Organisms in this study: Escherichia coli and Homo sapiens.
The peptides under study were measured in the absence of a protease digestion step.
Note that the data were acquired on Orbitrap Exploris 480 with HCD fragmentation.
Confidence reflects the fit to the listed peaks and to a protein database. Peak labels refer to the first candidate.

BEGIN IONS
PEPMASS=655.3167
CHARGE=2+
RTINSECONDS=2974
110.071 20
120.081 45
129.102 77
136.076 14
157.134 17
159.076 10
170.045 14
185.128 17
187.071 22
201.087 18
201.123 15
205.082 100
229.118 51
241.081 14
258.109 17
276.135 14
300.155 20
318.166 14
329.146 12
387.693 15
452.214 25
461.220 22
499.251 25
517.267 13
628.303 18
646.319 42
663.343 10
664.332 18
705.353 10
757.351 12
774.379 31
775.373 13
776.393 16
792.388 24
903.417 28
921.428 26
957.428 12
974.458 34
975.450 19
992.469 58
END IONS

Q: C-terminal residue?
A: It is alanine (A).

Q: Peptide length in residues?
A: 12 residues in total.

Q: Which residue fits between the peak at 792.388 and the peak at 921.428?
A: The spacing of 129.040 matches glutamate (E), whose residue mass is 129.043.

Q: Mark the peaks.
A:
205.08	y2 +DA
318.17	y3 +L
517.27	b5
664.33	b6 +F
792.39	b7 +Q
921.43	b8 +E
461.22	b8++
992.47	b9 +A
187.07	y2-H2O
300.16	y3-H2O
499.25	b5-H2O
774.38	b7-H2O
387.69	b7-H2O++
903.42	b8-H2O
452.21	b8-H2O++
974.46	b9-H2O
975.45	b9-NH3
646.32	p-H2O++
157.13	internal AL-CO
185.13	internal AL
201.09	internal EA
201.12	internal LD-CO
229.12	internal LD
258.11	internal QE
276.14	internal FQ
329.15	internal QEA
120.08	immonium F

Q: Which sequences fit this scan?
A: ESKTAFQEALDA
Chance of being right: 99%

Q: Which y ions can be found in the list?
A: y2 and y3.

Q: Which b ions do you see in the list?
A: b5, b6, b7, b8 and b9.

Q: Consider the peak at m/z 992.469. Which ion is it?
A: The signal at m/z 992.469 is annotated b9: the first 9 residues (ESKTAFQEA), charge 1+.

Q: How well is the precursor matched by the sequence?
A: The error is -0.7 ppm relative to the theoretical m/z of 655.3172.